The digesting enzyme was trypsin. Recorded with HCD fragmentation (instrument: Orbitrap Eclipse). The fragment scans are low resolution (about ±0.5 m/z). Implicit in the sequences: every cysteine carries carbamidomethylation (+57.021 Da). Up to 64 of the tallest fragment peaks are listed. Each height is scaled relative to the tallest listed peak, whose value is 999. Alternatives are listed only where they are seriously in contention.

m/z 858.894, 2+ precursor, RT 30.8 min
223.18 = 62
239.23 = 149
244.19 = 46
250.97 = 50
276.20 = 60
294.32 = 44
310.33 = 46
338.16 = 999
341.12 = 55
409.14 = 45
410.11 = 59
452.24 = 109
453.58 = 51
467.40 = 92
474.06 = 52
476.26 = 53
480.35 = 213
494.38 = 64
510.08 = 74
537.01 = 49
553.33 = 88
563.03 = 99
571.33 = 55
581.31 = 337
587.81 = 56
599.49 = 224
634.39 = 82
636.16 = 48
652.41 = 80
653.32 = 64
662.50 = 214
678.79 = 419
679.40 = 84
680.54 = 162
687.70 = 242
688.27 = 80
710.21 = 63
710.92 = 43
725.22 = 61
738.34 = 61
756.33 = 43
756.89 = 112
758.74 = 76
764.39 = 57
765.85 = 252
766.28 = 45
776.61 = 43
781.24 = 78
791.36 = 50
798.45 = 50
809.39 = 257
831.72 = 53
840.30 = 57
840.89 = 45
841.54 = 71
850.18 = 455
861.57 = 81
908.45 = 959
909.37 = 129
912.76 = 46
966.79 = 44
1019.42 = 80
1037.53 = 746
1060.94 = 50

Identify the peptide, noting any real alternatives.
ADGVHTVEPTEAGDYR (0.99)

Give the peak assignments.
244.19 (b3+), 338.16 (y2+), 452.24 (a5+), 480.35 (b5+), 553.33 (a6+), 581.31 (y5+ or b6+), 652.41 (a7+), 662.50 (b7-H2O+), 680.54 (b7+), 710.21 (y6+), 756.89 (y14-H2O++), 765.85 (y14++), 791.36 (b8-H2O+), 809.39 (b8+), 850.18 (precursor-H2O++), 908.45 (y8+), 909.37 (y8+ M+1), 1019.42 (y9-H2O+), 1037.53 (y9+)

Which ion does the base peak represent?
The peak at m/z 338.16 is assigned to y2+, which represents the last 2 residues (YR), charge 1+.